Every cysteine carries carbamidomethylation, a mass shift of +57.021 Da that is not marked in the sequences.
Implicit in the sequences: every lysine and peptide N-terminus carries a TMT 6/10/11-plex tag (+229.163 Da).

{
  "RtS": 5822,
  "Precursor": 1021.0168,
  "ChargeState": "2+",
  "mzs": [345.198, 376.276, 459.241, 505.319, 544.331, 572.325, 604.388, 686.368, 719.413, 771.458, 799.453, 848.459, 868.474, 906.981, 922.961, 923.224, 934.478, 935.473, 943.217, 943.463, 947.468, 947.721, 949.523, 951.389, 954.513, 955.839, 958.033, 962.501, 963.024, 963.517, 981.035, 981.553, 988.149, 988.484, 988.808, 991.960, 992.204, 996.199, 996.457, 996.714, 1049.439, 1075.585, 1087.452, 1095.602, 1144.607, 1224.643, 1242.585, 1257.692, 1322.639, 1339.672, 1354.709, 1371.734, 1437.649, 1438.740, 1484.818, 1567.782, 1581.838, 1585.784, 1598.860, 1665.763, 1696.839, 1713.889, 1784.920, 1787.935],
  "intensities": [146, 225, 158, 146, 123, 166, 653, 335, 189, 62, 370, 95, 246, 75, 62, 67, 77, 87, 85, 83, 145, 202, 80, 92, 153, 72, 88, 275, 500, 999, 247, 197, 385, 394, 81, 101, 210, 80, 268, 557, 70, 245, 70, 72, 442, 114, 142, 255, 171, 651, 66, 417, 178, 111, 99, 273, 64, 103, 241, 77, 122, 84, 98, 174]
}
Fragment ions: 376.276 -> y1 +K, 505.319 -> y2 +E, 604.388 -> y3 +V, 719.413 -> y4 +D, 848.459 -> y5 +E, 962.501 -> y6 +N, 1075.585 -> y7 +I, 1242.585 -> y8 +S[Phospho], 1696.839 -> y12, 345.198 -> b1 +D, 459.241 -> b2 +N, 572.325 -> b3 +I, 686.368 -> b4 +N, 799.453 -> b5 +I, 1437.649 -> b10, 1665.763 -> b12 +VE, 1144.607 -> y8-H3PO4, 1257.692 -> y9-H3PO4, 1371.734 -> y10-H3PO4, 1484.818 -> y11-H3PO4, 1598.860 -> y12-H3PO4, 868.474 -> b6-H3PO4, 981.553 -> b7-H3PO4, 1095.602 -> b8-H3PO4, 1224.643 -> b9-H3PO4, 1339.672 -> b10-H3PO4, 1438.740 -> b11-H3PO4, 1567.782 -> b12-H3PO4, 544.331 -> a3, 771.458 -> a5
ID: DNINIS[Phospho]INEDVEK
Posterior probability: 0.99
Modified residues: phosphorylation on S6 | Chemical formula: C78[13C]8H144N19[15N]2O33P | Calculated mass: 2040.0182 Da | Mass error: +0.4 ppm | Share of listed intensity explained: 53% | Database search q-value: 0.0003 | Organism: Plasmodium falciparum | Observed mass: 2040.019 Da | Residues whose order the peaks leave open: none

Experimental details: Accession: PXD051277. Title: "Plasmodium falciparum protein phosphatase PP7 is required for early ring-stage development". Origin (species): Plasmodium falciparum 3D7. Sample conditions: strain: 3D7 DiCre PP7-HA:loxP; material: schizonts (saponin-lysed parasite pellet); medium: RPMI 1640 with Albumax II in human erythrocytes; extract: SMOAC phosphopeptide enrichment, basic reversed-phase fractionation; tmt channels: vehicle (DMSO) vs rapamycin-induced PP7 disruption, 5 each; fraction: fraction 4. The protein sample was treated with trypsin for digestion. The instrument in this experiment was Orbitrap Eclipse; ions were fragmented by CID.